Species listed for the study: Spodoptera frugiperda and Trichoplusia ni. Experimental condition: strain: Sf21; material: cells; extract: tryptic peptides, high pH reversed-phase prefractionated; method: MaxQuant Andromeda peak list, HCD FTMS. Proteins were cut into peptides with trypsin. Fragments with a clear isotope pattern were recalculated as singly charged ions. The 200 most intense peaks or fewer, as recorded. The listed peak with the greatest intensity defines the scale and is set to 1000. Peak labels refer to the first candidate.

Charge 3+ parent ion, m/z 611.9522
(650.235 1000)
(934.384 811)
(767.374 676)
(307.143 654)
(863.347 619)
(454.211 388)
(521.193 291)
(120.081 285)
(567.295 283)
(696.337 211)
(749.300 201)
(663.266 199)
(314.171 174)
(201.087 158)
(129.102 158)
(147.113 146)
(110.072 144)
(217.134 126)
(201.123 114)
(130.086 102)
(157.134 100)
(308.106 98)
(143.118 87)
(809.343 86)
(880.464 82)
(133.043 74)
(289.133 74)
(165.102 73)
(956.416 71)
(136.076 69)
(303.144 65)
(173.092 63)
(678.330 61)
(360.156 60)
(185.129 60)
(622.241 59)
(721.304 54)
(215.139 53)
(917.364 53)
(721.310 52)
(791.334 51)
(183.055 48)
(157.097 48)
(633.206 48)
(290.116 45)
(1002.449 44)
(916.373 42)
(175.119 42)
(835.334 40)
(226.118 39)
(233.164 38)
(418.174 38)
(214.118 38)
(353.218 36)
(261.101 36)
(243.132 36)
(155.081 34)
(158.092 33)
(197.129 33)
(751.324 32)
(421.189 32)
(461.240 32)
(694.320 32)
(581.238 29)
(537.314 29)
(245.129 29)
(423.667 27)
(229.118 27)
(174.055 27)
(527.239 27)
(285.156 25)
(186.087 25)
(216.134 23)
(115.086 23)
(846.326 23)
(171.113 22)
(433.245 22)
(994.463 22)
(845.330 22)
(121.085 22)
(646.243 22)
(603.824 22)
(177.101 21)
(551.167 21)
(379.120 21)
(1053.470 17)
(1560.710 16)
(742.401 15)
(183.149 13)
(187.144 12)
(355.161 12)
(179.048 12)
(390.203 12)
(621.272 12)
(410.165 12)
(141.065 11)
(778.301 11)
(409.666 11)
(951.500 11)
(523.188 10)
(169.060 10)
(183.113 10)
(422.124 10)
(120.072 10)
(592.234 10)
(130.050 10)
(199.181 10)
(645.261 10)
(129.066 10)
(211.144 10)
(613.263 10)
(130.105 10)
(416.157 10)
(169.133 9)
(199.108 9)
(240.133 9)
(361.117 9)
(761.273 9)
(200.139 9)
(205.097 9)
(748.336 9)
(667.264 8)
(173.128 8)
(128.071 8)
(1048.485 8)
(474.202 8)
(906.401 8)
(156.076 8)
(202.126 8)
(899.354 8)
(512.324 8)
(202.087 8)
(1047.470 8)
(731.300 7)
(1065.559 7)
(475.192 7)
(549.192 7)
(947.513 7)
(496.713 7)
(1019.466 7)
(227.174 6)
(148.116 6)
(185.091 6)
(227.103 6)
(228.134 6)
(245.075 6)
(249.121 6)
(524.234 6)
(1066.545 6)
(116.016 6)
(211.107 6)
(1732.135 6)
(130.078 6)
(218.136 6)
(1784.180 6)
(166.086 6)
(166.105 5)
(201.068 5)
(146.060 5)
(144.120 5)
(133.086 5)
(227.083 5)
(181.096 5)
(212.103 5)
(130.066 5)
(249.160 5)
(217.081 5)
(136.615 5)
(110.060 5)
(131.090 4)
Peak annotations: 147.113 y1; 229.118 b2; 749.300 b7; 863.347 b8; 934.384 b9; 1047.470 b10; 129.102 y1-18; 130.086 y1-17; 130.066 y2-17^2+; 211.107 b2-18; 731.300 b7-18; 845.330 b8-18; 846.326 b8-17; 916.373 b9-18; 917.364 b9-17; 201.123 a2; 721.310 a7; 1019.466 a10; 136.076 imm Y; 131.090 y1-17 M+1; 148.116 y1 M+1; 202.126 a2 M+1
Rank 1: DIYQGDGNALLDPADEK, 0.65; or other, 0.35
Precursor neutral mass: 1832.835 Da